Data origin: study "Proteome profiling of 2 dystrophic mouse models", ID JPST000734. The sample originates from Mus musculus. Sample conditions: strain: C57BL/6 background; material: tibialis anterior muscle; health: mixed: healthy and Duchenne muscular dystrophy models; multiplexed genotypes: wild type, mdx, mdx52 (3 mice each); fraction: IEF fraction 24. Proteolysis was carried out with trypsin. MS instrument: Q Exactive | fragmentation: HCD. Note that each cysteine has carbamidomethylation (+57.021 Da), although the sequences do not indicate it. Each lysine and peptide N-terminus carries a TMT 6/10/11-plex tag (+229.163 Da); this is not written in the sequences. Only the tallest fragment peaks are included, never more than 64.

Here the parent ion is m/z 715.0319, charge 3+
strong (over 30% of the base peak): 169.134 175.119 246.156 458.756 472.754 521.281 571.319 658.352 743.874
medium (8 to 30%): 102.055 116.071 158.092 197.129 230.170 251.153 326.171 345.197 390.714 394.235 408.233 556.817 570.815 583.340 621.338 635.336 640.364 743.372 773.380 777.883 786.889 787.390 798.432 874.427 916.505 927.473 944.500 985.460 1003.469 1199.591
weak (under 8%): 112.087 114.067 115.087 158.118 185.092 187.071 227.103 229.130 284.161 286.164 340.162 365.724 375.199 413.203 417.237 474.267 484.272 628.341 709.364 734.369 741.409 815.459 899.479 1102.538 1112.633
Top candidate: N[+0.9840]RVGTGEPVETDSPVEAR
P(correct): 0.99
PTMs: deamidation on N1 | Chemical formula: C86[13C]4H148N25[15N]O34 | Mass error: -0.8 ppm | Backbone bonds with an ion: 14 of 17 | Taxon: Mus musculus | Precursor neutral mass: 2142.074 Da | Order not shown by the fragments: V3-G6
Marked peaks: 102.055 immonium E; 112.087 immonium R-NH3; 158.092 y1-NH3; 169.134 int. PV-CO; 175.119 y1; 185.092 int. SP; 187.071 int. GE; 197.129 int. PV; 227.103 int. EP; 229.130 y2-NH3; 230.170 cleaved tag; 246.156 y2; 251.153 b2 2+; 284.161 int. SPV; 286.164 y5 2+; 326.171 int. EPV; 345.197 b1; 375.199 y3; 408.233 b6 2+; 413.203 int. SPVE; 472.754 b7 2+; 474.267 y4; 484.272 b2-NH3; 521.281 b8 2+; 570.815 b9 2+; 571.319 y5; 583.340 b3-NH3; 635.336 b10 2+; 640.364 b4-NH3; 658.352 y6; 709.364 prec-NH3 3+; 734.369 b12-H2O 2+; 741.409 b5-NH3; 743.372 b12 2+; 743.874 b12 2+ isotope; 773.380 y7; 777.883 b13-H2O 2+; 786.889 b13 2+; 787.390 b13 2+ isotope; 798.432 b6-NH3; 815.459 b6; 874.427 y8; 916.505 a7; 927.473 b7-NH3; 944.500 b7; 985.460 y9-H2O; 1003.469 y9; 1102.538 y10; 1199.591 y11